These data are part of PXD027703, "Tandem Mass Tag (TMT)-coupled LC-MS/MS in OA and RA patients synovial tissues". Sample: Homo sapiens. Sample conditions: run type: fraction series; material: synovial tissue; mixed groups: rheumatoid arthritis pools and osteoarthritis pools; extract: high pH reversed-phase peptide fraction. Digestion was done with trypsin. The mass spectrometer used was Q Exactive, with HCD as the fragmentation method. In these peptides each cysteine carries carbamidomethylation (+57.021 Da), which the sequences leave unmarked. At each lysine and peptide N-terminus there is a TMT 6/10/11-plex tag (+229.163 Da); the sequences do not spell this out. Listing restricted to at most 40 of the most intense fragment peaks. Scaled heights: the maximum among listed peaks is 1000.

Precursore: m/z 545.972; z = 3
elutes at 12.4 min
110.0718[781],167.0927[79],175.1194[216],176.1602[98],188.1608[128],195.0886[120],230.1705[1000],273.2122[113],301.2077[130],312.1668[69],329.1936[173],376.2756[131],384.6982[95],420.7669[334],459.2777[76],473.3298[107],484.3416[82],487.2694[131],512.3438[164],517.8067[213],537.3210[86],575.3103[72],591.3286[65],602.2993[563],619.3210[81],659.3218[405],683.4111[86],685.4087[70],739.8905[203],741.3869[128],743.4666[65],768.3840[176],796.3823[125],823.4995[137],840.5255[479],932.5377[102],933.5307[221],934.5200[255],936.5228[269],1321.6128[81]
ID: AGEDGHPGKPGR
How sure: confident, 99%
Molecular formula: C64[13C]8H116N20[15N]2O21 | Theoretical neutral mass: 1634.8894 Da | Backbone bonds with an ion: 8 of 11 | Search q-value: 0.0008 | Precursor neutral mass: 1634.894 Da
Peaks accounted for: 175.1194 -> y1, 329.1936 -> y3, 743.4666 -> y5, 840.5255 -> y6, 420.7669 -> y6^2+, 517.8067 -> y8^2+, 301.2077 -> b1, 487.2694 -> b3, 602.2993 -> b4, 659.3218 -> b5, 796.3823 -> b6, 312.1668 -> y3-NH3, 823.4995 -> y6-NH3, 273.2122 -> a1, 459.2777 -> a3, 768.3840 -> a6, 167.0927 -> int(GH-CO), 195.0886 -> int(GH), 512.3438 -> int(PGK), 110.0718 -> imm H, 230.1705 -> whole tag